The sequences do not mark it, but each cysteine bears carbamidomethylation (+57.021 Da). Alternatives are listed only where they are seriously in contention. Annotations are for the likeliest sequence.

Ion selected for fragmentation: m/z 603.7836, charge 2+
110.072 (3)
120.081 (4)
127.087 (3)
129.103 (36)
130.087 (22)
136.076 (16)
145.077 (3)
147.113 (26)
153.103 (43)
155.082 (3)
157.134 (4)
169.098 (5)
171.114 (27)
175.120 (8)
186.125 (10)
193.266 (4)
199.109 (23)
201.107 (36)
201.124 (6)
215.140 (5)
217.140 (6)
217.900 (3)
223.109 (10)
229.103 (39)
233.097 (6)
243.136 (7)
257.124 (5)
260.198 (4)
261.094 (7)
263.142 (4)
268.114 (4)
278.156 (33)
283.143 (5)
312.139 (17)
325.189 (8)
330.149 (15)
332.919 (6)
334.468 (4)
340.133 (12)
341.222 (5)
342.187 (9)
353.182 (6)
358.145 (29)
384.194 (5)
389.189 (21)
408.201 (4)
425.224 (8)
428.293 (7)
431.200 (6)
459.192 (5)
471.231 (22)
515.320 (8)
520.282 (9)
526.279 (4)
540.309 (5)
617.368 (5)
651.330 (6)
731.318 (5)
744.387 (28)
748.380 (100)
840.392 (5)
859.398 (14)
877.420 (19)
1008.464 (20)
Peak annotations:
129.103  y1-18
130.087  y1-17
147.113  y1
171.114  a2
199.109  b2
201.107  int(PM-28)
215.140  int(IE-28)
229.103  int(PM)
233.097  int(ME-28)
243.136  int(IE)
261.094  int(ME)
278.156  y2
312.139  b3-18
330.149  b3
340.133  int(PME-18)
342.187  int(PMI)
358.145  int(PME)
389.189  y3-18
431.200  a4
459.192  b4
471.231  int(EPMI)
520.282  y4
651.330  y5
748.380  y6
859.398  y7-18
877.420  y7
1008.464  y8
Peptide call: TPMEPMIEMK, probability 0.99
Mods: none
Molecular formula: C51H87N11O16S3
Bond coverage: 7 of 9
Protein: Serine-rich coiled-coil domain-containing protein 1 (CCSER1, Q9C0I3)
Position in protein: 553-562
Protein's organism: Homo sapiens
Measured neutral mass: 1205.553 Da

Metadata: The analysed material came from Homo sapiens. Method used for fragmentation: HCD.